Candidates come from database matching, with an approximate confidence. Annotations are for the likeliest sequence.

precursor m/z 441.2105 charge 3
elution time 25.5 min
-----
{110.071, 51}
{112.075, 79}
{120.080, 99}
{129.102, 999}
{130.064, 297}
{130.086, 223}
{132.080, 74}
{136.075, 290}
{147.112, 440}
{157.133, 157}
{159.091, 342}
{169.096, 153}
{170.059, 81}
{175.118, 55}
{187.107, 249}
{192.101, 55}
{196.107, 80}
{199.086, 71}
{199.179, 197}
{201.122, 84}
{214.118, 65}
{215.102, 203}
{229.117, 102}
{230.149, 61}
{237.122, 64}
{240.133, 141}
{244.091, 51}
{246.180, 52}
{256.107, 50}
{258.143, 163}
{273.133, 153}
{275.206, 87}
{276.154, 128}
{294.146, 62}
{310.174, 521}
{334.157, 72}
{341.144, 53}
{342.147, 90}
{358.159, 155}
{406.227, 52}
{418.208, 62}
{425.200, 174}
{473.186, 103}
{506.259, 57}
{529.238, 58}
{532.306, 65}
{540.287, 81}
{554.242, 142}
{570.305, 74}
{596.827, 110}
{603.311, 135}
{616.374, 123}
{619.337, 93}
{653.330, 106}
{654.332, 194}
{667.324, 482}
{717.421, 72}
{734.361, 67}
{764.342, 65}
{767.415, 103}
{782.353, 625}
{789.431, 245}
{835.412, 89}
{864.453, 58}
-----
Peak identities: 129.102 (y1-H2O+); 130.086 (y1-NH3+); 147.112 (y1+); 159.091 (imm. W); 258.143 (y5-NH3++); 273.133 (a2+); 275.206 (y2+); 310.174 (y6++); 418.208 (y8++); 532.306 (y5+); 619.337 (y6+); 734.361 (y7+); 835.412 (y8+)
Rank 1: NWWTDSGAEKK
How sure: near certain, 99%
Other contenders: none
Explained intensity: 34%
Bonds covered: 6 of 10
Order taken from the database: N1-W3, G7-E9

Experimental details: Digestion enzyme: trypsin. Mass spectrometer used: Q Exactive HF-X.